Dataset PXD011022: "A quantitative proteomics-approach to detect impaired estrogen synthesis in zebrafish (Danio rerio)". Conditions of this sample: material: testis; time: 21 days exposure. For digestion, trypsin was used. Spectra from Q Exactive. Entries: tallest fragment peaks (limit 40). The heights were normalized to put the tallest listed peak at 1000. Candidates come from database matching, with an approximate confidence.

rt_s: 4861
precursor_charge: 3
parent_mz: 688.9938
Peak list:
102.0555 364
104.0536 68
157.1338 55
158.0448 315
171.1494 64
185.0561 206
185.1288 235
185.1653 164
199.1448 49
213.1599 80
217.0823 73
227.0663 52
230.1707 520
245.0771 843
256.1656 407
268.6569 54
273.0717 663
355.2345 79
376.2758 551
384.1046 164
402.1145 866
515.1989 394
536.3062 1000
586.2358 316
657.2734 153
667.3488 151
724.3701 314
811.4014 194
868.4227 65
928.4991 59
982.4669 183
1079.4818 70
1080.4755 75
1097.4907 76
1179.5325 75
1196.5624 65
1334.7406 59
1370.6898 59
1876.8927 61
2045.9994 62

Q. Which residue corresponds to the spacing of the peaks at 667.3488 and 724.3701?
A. Spacing 57.0213 -> glycine (G), residue mass 57.0215.

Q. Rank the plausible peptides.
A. {"[Acetyl]-DDEIAALVVDNGSGMC[Carbamidomethyl]K[TMT6plex]": "confident, 99%"}

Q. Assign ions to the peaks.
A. imm. E = 102.0555; imm. M = 104.0536; int IA-CO = 157.1338; b1 = 158.0448; int VV-CO = 171.1494; int IA = 185.1288; int LV-CO = 185.1653; int VV = 199.1448; int LV = 213.1599; whole tag = 230.1707; a2 = 245.0771; int IAA = 256.1656; y2++ = 268.6569; b2 = 273.0717; int AALV = 355.2345; y1 = 376.2758; b3-H2O = 384.1046; b3 = 402.1145; b4 = 515.1989; y2 = 536.3062; b5 = 586.2358; b6 = 657.2734; y3 = 667.3488; y4 = 724.3701; y5 = 811.4014; y6 = 868.4227; y7 = 982.4669; y8-H2O = 1079.4818; y8-NH3 = 1080.4755; y8 = 1097.4907; y9 = 1196.5624

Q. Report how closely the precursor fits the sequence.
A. The theoretical m/z is 688.9975, which gives an error of -5.4 ppm.

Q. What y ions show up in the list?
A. y1, y2, y3, y4, y5, y6, y7, y8 and y9.

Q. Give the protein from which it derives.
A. Actin, cytoplasmic 2 (actbb, Q7ZVF9), residues 2 to 18.